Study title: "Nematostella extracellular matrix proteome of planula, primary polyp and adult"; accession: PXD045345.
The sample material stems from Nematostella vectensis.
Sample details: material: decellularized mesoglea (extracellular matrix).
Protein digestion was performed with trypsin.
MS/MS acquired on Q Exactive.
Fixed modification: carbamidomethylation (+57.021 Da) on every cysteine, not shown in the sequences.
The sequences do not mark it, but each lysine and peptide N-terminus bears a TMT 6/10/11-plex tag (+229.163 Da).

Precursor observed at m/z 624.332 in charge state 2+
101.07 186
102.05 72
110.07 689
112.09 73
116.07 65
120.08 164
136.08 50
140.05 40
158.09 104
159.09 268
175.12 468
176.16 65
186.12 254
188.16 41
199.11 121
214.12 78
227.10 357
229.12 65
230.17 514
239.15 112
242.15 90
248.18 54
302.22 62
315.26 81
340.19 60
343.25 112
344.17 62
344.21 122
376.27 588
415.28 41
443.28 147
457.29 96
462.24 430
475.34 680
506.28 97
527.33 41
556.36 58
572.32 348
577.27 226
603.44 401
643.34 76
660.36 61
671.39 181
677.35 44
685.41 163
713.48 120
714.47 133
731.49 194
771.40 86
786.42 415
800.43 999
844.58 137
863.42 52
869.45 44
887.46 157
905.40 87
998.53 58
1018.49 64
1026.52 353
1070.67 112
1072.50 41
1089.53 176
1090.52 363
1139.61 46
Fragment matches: y1 +R 175.12, y3 +TW 462.24, y4 +D 577.27, y7 +NVD 905.40, b1 +L 343.25, b2 +N 457.29, b3 +V 556.36, b4 +D 671.39, b5 +D 786.42, b6 +T 887.46, y1-NH3 158.09, y2-NH3 344.17, b6-H2O 869.45, a1 315.26, R-NH3 immonium 112.09, W immonium 159.09, intact tag 230.17
Candidates, best first:
  LNVDDTWR [0.99]
Mods: only the fixed ones
Calculated mass: 1246.6509 Da
Bond coverage: 7 of 7
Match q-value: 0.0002
Precursor neutral mass: 1246.649 Da
Residues the ladder does not order: none